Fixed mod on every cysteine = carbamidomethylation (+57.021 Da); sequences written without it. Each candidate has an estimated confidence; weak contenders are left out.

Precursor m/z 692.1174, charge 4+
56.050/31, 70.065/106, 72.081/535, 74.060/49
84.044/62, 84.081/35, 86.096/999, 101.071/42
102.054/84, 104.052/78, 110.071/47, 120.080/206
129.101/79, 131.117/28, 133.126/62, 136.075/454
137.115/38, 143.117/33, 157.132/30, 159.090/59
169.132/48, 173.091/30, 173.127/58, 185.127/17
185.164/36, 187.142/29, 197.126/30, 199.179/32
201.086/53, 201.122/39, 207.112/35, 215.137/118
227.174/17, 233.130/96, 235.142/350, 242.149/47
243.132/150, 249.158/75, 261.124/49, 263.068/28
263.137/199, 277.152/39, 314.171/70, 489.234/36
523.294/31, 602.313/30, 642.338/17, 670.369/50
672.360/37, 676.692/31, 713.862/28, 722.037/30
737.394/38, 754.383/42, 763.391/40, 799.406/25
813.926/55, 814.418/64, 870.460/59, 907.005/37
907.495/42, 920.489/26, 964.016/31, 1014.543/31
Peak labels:
74.060 y1²⁺ +K
523.294 y4 +YGR
670.369 y5 +F
799.406 y6 +E
713.862 y12²⁺
763.391 y13²⁺ +V
813.926 y14²⁺ +T
870.460 y15²⁺ +L
754.383 y20³⁺
263.137 b2 +VY
129.101 y1-H2O
235.142 a2
157.132 AL-CO internal
173.091 EA-CO internal
173.127 TV-CO internal
185.127 AL internal
187.142 LT-CO internal
197.126 LT-H2O internal
201.086 EA internal
201.122 TV internal
215.137 LT internal
243.132 LE internal
249.158 YL-CO internal
277.152 YL internal
314.171 LEA internal
72.081 imm. V
84.044 imm. E-H2O
84.081 imm. K-NH3
86.096 imm. L/I
102.054 imm. E
120.080 imm. F
136.075 imm. Y
Suggested sequence: VYLEAYTSVLTVGKEALEEFYGRK (0.90)
Molecular formula: C128H197N29O39
Calculated monoisotopic mass: 2764.4323 Da
Precursor mass error: +2.9 ppm
Intensity explained: 75%
Bonds covered: 10 of 23
Protein: Diphthine methyl ester synthase (DPH5, Q9H2P9)
Protein positions: 29-52
Taxon: Homo sapiens
Neutral mass: 2764.440 Da
Order not fixed by the main ion series: V1-Y2, L3-E4, A5-V9, G13-E18, Y21-R23

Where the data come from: The sample was obtained from Homo sapiens. SILAC-labelled U2OS cells treated with proteasome inhibitor or control; subcellular fractionation (cytosol, nucleus, membrane, cytoskeleton, total lysate); protein/peptide fractionation; trypsin digestion; LC-MS/MS on Q Exactive. Sample details: strain: U2OS; material: cells; method: SILAC labelling, Q Exactive. Digestion enzyme: trypsin. These are HCD spectra.